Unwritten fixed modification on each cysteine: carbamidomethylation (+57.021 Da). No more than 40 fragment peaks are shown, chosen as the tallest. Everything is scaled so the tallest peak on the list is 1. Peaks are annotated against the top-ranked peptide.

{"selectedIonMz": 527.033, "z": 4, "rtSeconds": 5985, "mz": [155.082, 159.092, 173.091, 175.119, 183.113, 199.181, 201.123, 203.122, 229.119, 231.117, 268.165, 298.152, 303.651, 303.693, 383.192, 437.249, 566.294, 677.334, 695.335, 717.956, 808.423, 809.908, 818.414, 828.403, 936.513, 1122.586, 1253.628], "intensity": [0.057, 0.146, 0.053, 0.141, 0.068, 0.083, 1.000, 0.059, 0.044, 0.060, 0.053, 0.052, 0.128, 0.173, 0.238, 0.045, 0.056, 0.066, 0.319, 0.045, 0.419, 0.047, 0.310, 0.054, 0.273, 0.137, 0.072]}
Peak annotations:
155.082 PG internal
159.092 immonium W
175.119 y1
201.123 a2
229.119 b2
268.165 PGL internal
383.192 PGLD internal
437.249 y3
566.294 y4
677.334 y5-H2O
695.335 y5
808.423 y6
809.908 y13-NH3^2
818.414 y13^2
936.513 y7
1122.586 y8
1253.628 y9
Putative IDs:
1. DLIKPGLDMWKIEEYVR | secure
Formula: C97H153N23O27S | Intensity explained: 81% | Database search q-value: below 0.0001 | Observed mass: 2104.103 Da | Order not fixed by the main ion series: D1-L2, I3-K4, P5-D8, Y15-V16

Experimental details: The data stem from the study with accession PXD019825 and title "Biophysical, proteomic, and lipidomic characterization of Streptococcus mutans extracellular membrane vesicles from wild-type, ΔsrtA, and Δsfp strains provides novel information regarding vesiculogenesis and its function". This sample is of Streptococcus mutans serotype C origin. Recorded for this sample: material: cytoplasmic membrane; medium: Terleckyj defined medium; genotype: wild type. enzyme=trypsin. These spectra were measured on Q Exactive HF.